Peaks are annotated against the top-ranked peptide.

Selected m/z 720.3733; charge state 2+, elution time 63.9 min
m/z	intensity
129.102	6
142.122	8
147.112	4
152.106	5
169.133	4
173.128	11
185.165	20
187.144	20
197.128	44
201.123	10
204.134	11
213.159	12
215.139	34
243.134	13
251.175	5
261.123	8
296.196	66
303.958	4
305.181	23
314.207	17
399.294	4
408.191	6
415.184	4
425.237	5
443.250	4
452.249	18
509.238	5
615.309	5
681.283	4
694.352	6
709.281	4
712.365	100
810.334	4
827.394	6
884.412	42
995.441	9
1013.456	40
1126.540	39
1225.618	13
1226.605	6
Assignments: 147.112 y1; 204.134 y2; 305.181 y3; 452.249 y4; 615.309 y5; 712.365 y6; 827.394 y7; 884.412 y8; 1013.456 y9; 1126.540 y10; 1225.618 y11; 215.139 b2; 314.207 b3; 129.102 y1-H2O; 694.352 y6-H2O; 995.441 y9-H2O; 197.128 b2-H2O; 296.196 b3-H2O; 187.144 a2; 173.128 int(TV-CO); 185.165 int(VL-CO); 201.123 int(TV); 213.159 int(VL); 243.134 int(LE); 261.123 int(PY); 408.191 int(PYF); 415.184 int(LEGD); 443.250 int(TVLE); 509.238 int(PYFT)
Possible peptides:
1. LTVLEGDPYFTGK, 99%
Chemical formula: C67H102N14O21
Error: -1.6 ppm
Matched intensity: 92%
Bonds covered: 11 of 12
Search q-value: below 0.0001
Protein's organism: Mus musculus
Precursor neutral mass: 1438.732 Da
Residues whose order the peaks leave open: L1-T2

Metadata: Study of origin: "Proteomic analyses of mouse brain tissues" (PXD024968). The sample comes from Mus musculus. Peptides were produced with trypsin as the protease. The instrument in this experiment was Q Exactive HF; ions were fragmented by HCD.